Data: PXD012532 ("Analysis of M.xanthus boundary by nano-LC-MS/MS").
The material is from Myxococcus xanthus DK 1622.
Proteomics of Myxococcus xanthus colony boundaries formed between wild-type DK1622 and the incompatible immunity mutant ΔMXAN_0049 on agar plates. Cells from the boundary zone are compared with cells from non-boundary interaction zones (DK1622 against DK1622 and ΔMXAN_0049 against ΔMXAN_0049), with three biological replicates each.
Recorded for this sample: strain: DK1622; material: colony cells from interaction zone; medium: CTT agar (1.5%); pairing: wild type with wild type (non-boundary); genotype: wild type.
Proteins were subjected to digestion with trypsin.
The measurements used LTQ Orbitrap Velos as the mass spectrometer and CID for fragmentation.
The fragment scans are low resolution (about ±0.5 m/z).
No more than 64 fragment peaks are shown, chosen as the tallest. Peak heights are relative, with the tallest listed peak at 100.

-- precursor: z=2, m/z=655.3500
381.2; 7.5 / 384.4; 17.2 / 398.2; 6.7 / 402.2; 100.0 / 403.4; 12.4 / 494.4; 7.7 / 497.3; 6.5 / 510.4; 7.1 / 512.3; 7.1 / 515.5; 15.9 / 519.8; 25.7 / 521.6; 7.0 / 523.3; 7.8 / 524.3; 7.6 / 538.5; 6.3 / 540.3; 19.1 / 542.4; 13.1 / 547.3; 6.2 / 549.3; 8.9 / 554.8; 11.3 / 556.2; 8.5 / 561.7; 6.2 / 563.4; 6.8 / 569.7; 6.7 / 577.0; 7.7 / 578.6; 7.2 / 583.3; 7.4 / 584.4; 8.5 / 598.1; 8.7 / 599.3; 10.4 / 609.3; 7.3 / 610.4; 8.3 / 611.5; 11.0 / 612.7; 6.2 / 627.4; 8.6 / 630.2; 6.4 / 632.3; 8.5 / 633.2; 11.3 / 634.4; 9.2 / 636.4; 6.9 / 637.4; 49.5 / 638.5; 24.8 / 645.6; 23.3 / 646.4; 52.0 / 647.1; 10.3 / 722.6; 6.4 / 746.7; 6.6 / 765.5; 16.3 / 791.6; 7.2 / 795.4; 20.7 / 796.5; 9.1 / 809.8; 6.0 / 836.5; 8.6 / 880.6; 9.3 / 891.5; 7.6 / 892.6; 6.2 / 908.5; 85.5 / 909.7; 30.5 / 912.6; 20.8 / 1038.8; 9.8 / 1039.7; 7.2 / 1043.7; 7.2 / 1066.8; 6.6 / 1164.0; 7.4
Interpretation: GPNEFLHIPTGK (very high, 99%)
Mods: none; Monoisotopic mass: 1308.6826 Da; Mass error: +2.1 ppm; Intensity explained: 43%; Bond coverage: 4 of 11; Organism: Myxococcus xanthus; Termini: one end was not made by the enzyme; Residues the ladder does not order: G1-E4, L6-H7, P9-K12
Fragment matches:
* 402.2 = y4
* 765.5 = y7 +LHI
* 912.6 = y8 +F
* 398.2 = b4
* 795.4 = b7 +FLH
* 908.5 = b8 +I
* 497.3 = y5-H2O
* 634.4 = y6-H2O
* 381.2 = b4-NH3
* 891.5 = b8-NH3
* 646.4 = precursor-H2O^2+
* 403.4 = y4 13C
* 796.5 = b7 13C
* 909.7 = b8 13C